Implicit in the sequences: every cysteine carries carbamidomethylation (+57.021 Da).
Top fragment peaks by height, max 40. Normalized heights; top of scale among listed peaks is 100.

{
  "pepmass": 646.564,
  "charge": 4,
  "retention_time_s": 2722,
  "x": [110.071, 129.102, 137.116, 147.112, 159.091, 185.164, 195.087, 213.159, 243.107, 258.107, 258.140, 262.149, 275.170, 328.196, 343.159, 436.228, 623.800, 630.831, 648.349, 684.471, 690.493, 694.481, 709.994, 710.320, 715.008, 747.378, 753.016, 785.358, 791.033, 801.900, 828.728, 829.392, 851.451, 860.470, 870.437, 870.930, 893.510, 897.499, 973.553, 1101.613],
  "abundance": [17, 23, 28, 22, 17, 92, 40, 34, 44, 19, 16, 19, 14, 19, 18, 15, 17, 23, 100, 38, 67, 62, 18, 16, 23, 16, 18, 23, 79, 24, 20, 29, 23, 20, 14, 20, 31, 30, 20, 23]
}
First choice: VLNDLECHGAAVSEQSRAELEQK
P(correct): 90%
PTMs: only the fixed ones; Calculated monoisotopic mass: 2582.2395 Da; Share of listed intensity explained: 33%; Protein's organism: Homo sapiens
Fragment ions:
m/z 110.071: imm H
m/z 129.102: y1-H2O
m/z 147.112: y1
m/z 185.164: a2
m/z 213.159: b2
m/z 258.140: y2-NH3
m/z 275.170: y2
m/z 343.159: int. LND
m/z 753.016: y20+++
m/z 791.033: y21+++
m/z 801.900: y15++
m/z 828.728: y22+++
m/z 870.437: y16++

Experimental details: The sample was obtained from Homo sapiens. Recorded for this sample: extract: whole proteome; method: triplex SILAC (light/medium/heavy), basic reversed-phase fractionation, Q Exactive; silac mix: light lenalidomide 1 uM, medium lenalidomide 10 uM, heavy DMSO; fraction: 22. The proteins underwent trypsin digestion. The method of fragmentation was HCD.